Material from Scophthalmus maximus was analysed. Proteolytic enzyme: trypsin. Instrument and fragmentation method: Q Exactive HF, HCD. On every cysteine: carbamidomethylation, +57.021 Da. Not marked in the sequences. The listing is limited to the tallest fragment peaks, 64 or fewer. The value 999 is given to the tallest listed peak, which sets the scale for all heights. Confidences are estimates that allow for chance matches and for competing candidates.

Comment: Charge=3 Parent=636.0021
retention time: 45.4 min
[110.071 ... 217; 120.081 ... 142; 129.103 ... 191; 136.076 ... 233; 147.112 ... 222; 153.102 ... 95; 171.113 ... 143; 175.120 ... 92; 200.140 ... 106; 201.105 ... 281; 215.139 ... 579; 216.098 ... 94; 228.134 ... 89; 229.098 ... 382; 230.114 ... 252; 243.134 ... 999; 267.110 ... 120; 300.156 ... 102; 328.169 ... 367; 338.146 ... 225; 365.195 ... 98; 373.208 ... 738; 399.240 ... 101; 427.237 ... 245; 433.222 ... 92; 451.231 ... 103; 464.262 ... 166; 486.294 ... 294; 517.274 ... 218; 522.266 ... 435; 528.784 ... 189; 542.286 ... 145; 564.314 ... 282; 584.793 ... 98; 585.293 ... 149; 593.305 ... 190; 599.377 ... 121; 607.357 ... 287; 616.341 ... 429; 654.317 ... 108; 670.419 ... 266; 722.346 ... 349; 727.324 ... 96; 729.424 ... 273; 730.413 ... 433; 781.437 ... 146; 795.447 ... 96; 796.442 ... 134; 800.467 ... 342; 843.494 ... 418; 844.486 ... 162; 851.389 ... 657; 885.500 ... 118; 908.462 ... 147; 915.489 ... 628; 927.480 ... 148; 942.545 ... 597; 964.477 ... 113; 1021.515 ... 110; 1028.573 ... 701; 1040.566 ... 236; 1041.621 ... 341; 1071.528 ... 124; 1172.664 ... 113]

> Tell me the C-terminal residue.
Lysine, symbol K.

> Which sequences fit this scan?
HNLVEEELGSQAILPEK
Match probability: 0.99

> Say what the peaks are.
147.112,y1
373.208,y3
486.294,y4
599.377,y5
670.419,y6
885.500,y8
365.195,b3
464.262,b4
593.305,b5
722.346,b6
851.389,b7
964.477,b8
654.317,b12^2
129.103,y1-H2O
781.437,y7-NH3
300.156,int ELG
110.071,imm H
Probable co-eluting peptide: LEIDAIVNAANK, charge 2, m/z 635.85; its peaks: b2 243.134, y5 517.274, b5 542.286, y6 616.341, y7 729.424, y8 800.467, y9 915.489, y10 1028.573